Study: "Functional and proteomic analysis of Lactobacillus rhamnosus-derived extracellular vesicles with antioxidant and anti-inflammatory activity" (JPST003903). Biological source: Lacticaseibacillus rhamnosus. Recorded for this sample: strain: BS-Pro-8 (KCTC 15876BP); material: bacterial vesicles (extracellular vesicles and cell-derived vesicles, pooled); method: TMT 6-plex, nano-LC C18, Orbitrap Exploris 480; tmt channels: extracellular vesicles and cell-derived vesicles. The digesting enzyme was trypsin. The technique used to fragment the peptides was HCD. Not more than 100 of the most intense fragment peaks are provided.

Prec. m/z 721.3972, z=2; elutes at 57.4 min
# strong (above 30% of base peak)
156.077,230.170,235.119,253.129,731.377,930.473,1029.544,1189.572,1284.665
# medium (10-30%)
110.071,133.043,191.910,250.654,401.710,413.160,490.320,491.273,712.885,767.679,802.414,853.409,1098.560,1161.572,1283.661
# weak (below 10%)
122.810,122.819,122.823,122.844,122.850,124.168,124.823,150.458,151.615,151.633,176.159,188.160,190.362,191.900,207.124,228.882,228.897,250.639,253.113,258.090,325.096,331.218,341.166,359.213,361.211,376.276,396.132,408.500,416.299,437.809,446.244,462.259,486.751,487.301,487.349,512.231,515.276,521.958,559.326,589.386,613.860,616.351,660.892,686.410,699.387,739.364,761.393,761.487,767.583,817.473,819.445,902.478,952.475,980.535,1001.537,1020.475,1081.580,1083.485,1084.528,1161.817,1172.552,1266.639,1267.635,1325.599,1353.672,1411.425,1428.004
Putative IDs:
* (tmt)-MTYNNVNK(tmt)	high, 90%
Formula: C57[13C]8H106N14[15N]2O18S
Calculated mass: 1440.7801 Da
Matched intensity: 13%
Backbone bonds with an ion: 7 of 7
Protein: Ribonuclease R (rnr, A0A7Y7QEJ4)
Organism: Lacticaseibacillus rhamnosus
Peak assignments: 230.170: intact tag; 361.211: b1; 376.276: y1; 462.259: b2; 490.320: y2; 589.386: y3; 686.410: y4-NH3; 712.885: prec-NH3^2; 739.364: b4; 817.473: y5; 853.409: b5; 952.475: b6; 980.535: y6; 1081.580: y7